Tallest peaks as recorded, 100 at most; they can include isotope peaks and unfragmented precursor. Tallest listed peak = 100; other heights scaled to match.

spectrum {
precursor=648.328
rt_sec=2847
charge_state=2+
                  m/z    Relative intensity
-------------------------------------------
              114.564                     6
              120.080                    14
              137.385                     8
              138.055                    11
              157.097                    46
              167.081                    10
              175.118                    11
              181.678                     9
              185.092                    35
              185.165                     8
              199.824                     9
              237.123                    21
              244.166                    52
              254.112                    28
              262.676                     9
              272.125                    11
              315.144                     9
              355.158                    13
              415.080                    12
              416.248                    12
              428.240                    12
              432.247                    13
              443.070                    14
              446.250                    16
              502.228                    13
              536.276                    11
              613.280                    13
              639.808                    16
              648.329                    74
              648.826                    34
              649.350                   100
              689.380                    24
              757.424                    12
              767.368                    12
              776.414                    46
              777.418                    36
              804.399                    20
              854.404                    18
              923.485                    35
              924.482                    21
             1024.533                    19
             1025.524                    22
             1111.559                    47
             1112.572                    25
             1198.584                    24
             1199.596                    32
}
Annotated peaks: 648.329 precursor++, 244.166 y2, 1111.559 y11, 157.097 a2, 776.414 y8, 777.418 y8 iso1, 185.092 b2, 923.485 y9, 648.826 precursor++ iso1, 1199.596 y12 iso1, 254.112 b3-H2O, 1112.572 y11 iso1, 689.380 y7, 1198.584 y12, 924.482 y9 iso1, 1024.533 y10, 639.808 precursor-NH3++, 120.080 Imm-F, 432.247 y4, 355.158 b4-H2O, 502.228 b5-H2O, 272.125 b3, 167.081 b2-H2O
Matches:
* PSSTFSGTVSTPK (99%)
PTMs: none
Chemical formula: C56H90N14O21
Intensity explained: 64%
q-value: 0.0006
Protein's organism: Arabidopsis thaliana
Precursor neutral mass: 1294.641 Da

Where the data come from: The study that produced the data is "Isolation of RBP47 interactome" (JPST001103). This sample is of Arabidopsis thaliana origin. Recorded for this sample: material: leaf; extract: anti-GFP immunoprecipitate, on-bead tryptic digest. The enzyme used for digestion was trypsin. Measurements were performed with LTQ Orbitrap as the instrument.